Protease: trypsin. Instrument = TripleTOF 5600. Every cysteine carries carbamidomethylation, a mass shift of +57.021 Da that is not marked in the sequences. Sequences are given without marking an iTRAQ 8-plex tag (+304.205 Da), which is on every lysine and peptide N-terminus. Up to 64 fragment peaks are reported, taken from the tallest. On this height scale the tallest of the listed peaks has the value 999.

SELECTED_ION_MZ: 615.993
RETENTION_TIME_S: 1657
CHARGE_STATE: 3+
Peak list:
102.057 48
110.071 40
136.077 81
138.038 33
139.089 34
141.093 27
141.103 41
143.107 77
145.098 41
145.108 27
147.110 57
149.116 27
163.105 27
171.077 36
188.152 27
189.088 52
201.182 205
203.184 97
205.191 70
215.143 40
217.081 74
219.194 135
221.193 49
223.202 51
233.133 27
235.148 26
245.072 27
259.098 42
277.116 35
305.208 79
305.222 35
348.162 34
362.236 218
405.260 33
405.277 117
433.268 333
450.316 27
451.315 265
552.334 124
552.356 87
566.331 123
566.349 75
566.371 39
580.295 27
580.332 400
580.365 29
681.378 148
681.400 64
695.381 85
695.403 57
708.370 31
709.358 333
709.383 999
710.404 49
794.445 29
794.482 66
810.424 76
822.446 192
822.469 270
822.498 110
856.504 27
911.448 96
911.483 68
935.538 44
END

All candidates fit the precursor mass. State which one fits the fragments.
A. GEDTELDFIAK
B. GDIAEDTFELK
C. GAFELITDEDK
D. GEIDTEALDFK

C

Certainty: confident, 99%
Fragment annotation:
451.32  y1
566.35  y2
695.38  y3
810.42  y4
911.45  y5
362.24  b1
433.27  b2
580.33  b3
709.38  b4
822.47  b5
935.54  b6
405.28  a2
552.33  a3
681.38  a4
217.08  int TD
277.12  int FE